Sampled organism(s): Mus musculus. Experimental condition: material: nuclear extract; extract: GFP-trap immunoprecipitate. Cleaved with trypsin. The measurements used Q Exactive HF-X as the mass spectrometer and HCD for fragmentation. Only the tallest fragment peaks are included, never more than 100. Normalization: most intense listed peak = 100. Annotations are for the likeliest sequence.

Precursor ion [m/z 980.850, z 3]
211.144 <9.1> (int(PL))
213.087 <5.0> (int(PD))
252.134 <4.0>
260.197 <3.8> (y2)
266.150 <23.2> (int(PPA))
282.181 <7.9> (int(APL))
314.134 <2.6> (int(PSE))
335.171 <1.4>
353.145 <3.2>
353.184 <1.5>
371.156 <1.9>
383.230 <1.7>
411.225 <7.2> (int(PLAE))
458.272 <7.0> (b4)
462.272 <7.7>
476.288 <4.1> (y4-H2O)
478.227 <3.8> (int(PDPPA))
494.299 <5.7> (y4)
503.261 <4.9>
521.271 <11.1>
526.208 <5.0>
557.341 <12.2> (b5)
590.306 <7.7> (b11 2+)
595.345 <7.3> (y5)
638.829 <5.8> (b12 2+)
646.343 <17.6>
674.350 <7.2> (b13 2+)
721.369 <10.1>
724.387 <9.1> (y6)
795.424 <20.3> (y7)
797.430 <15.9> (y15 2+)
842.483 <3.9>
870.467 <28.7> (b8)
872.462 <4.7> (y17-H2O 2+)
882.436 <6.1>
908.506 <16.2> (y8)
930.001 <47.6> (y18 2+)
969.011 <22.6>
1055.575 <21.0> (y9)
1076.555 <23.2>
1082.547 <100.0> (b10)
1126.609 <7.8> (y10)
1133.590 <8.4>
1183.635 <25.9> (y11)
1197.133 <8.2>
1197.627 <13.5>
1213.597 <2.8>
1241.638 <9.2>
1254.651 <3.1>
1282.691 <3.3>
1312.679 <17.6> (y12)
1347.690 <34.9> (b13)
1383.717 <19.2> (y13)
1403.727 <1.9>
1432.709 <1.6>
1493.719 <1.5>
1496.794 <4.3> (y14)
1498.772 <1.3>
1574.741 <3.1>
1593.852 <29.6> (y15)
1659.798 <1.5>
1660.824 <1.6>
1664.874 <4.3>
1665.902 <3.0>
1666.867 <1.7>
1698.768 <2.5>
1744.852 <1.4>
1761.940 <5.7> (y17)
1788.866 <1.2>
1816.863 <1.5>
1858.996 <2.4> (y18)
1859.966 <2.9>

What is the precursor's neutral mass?
First m/z − 1.00728, then × 3: 2939.528 Da.

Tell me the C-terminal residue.
The residue is lysine (K).

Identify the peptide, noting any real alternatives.
#1 TVTRVPSEPDPPAPLAEGAFLAETSFLK, confident

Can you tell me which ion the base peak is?
The peak at m/z 1082.547 is the ion b10, which here means the first 10 residues (TVTRVPSEPD), charge 1+.